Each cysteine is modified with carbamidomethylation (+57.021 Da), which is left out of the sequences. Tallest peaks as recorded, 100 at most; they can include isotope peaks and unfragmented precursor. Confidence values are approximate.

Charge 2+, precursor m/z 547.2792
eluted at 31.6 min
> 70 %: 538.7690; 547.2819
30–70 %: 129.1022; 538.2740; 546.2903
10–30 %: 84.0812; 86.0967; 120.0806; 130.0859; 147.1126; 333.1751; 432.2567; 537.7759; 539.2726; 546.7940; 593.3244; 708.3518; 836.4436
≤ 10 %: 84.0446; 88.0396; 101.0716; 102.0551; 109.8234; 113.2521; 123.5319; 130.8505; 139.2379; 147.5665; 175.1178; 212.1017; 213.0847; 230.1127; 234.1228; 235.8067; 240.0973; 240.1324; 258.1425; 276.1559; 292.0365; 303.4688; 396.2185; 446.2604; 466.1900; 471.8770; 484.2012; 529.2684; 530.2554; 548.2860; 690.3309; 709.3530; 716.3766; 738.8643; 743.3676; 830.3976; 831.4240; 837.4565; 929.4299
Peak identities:
147.1126 y1 +K
276.1559 y2 +E
333.1751 y3 +G
446.2604 y4 +L
593.3244 y5 +F
708.3518 y6 +D
836.4436 y7 +K
129.1022 y1-H2O
130.0859 y1-NH3
258.1425 y2-H2O
690.3309 y6-H2O
240.0973 b2-H2O
484.2012 b4-NH3
743.3676 b6-H2O
929.4299 b8-H2O
101.0716 a1
230.1127 a2
538.2740 p-H2O(2+)
538.7690 p-NH3(2+)
84.0446 immonium E-H2O
84.0812 immonium K-NH3
86.0967 immonium L/I
88.0396 immonium D
102.0551 immonium E
120.0806 immonium F
539.2726 p-NH3(2+) isotope
709.3530 y6 isotope
Suggested sequence: QEKDFLGEK (0.99)
Calculated mass: 1092.5451 Da; Precursor mass error: -1.2 ppm; Share of listed intensity explained: 58%; Cleavages seen: 7 of 8; Observed mass: 1092.544 Da

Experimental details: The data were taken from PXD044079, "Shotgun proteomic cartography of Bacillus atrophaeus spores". Sample organism: Bacillus atrophaeus ATCC 9372. Conditions of this sample: strain: ATCC 9372; material: spores; extract: SDS-PAGE single band, trypsin digest. Digestion protease: trypsin. The data come from Q Exactive HF.